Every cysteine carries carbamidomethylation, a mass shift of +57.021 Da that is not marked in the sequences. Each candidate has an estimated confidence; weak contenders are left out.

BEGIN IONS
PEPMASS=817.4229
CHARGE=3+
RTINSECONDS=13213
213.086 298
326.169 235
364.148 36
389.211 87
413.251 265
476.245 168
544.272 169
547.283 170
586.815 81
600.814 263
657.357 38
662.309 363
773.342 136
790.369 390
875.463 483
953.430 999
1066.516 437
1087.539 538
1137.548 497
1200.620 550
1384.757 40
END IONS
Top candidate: SEFVKGGGIPDLIAIYQDASGNAK
Match confidence: secure, 99%
Alternative assignments: none close
Mods: none; Chemical formula: C109H172N28O36; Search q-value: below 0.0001; Measured neutral mass: 2449.247 Da; Residues the ladder does not order: S1-F3, V4-I9, P10-D11, G21-K24
Fragment ions: 953.430: y(9), 1200.620: b(12), 1087.539: b(11), 1137.548: y(11), 875.463: b(9), 1066.516: y(10), 790.369: y(8), 662.309: y(7), 213.086: internal PD, 600.814: b(12)^2+, 326.169: internal IPD, 547.283: y(6), 544.272: b(11)^2+, 476.245: y(5), 773.342: y(8)-NH3, 389.211: y(4), 1384.757: b(14), 657.357: b(13)^2+, 364.148: b(3)

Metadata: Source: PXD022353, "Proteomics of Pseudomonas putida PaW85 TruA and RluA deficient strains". The origin of the sample is Pseudomonas putida KT2440. Experimental condition: strain: PaW85 (KT2440 isogenic); material: whole cells; genotype: wild type; medium: M9 glucose + casamino acids; time: mid-log phase. Digestion was done with trypsin. These spectra were measured on LTQ Orbitrap XL.